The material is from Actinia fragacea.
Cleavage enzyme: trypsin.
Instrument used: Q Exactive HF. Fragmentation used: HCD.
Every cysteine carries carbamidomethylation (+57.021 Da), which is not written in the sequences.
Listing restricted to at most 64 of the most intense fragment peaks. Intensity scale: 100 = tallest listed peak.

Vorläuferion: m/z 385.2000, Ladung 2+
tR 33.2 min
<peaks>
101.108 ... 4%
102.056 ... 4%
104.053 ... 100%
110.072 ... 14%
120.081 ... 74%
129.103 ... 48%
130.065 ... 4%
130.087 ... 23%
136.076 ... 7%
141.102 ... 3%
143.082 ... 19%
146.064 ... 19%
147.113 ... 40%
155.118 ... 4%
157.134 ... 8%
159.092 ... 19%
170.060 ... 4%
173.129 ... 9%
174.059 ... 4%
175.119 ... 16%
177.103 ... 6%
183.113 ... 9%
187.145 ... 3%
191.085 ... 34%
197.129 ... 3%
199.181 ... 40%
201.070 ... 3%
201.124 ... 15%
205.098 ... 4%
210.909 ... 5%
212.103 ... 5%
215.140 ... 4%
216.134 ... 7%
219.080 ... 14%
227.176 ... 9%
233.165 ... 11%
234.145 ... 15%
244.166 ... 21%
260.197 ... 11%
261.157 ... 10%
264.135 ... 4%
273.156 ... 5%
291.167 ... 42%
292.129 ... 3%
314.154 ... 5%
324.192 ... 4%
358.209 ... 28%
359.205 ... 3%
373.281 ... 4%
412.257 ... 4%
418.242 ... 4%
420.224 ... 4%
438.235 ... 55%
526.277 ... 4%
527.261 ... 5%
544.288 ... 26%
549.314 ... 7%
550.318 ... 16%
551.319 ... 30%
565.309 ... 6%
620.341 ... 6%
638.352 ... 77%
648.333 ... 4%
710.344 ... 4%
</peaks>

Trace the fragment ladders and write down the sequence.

The neutral mass calculated from the precursor m/z 385.2000 and charge 2+ is 768.385 Da.

y series (read from the C-terminus; start 19.018, water plus a proton):
y1 147.113: +128.095 = K
y2 234.145: +87.032 = S
y3 291.167: +57.022 = G
y4 438.235: +147.068 = F
y5 551.319: +113.084 = L/I
y6 638.352: +87.033 = S
From the last y ion up to MH+: 131.04 = M

MSLFGSK is the matched peptide, and its calculated mass is 768.384 Da. These steps cannot tell L from I.

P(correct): 99%
Marked peaks: {"y1 +K": 147.113, "y2 +S": 234.145, "y3 +G": 291.167, "y4 +F": 438.235, "y5 +L": 551.319, "y6 +S": 638.352, "b2 +MS": 219.080, "y1-H2O": 129.103, "y1-NH3": 130.087, "y2-H2O": 216.134, "y3-H2O": 273.156, "y4-H2O": 420.224, "y6-H2O": 620.341, "b2-H2O": 201.070, "b3-H2O": 314.154, "a2": 191.085, "int SL-CO": 173.129, "int FG-CO": 177.103, "int SL-H2O": 183.113, "int SL": 201.124, "int FG": 205.098, "int FGS": 292.129, "imm(K)": 101.108, "imm(M)": 104.053, "imm(F)": 120.081}